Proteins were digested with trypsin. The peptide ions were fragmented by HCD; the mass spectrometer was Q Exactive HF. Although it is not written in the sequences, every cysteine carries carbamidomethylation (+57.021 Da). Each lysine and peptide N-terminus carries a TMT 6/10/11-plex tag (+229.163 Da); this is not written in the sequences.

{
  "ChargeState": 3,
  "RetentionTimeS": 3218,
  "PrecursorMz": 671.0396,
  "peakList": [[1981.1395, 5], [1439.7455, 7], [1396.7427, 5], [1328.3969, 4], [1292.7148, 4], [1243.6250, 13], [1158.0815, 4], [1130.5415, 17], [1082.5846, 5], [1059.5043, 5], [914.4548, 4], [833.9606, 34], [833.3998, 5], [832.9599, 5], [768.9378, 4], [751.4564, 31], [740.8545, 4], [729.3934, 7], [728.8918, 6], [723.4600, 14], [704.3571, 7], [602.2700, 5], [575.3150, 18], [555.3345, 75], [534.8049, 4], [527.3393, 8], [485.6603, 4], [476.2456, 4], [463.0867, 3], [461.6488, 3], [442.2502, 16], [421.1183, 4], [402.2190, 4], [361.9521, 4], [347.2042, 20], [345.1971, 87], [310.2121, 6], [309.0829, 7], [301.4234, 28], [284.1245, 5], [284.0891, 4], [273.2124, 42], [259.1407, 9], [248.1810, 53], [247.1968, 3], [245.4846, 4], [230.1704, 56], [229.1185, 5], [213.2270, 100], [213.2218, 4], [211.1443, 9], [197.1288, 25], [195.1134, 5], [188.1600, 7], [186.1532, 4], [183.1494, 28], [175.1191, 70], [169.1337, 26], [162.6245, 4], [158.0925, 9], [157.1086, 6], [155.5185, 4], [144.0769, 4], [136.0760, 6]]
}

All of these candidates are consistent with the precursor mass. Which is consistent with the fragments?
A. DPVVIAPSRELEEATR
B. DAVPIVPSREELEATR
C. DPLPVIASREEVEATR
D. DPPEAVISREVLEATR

C fits best.

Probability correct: 0.99
Annotation:
* 175.12 = y1
* 347.20 = y3
* 476.25 = y4
* 575.32 = y5
* 704.36 = y6
* 833.40 = y7
* 728.89 = y13²⁺
* 833.96 = y15²⁺
* 345.20 = b1
* 442.25 = b2
* 555.33 = b3
* 751.46 = b5
* 832.96 = b13²⁺
* 157.11 = y1-H2O
* 158.09 = y1-NH3
* 259.14 = y2-NH3
* 1059.50 = y9-NH3
* 1130.54 = y10-NH3
* 1243.63 = y11-NH3
* 1439.75 = y13-NH3
* 527.34 = a3
* 723.46 = a5
* 169.13 = int(PV-CO)
* 183.15 = int(PL-CO)
* 197.13 = int(PV)
* 211.14 = int(PL)
* 229.12 = int(EV)
* 310.21 = int(LPV)
* 230.17 = tag ion
* 729.39 = y13²⁺ isotope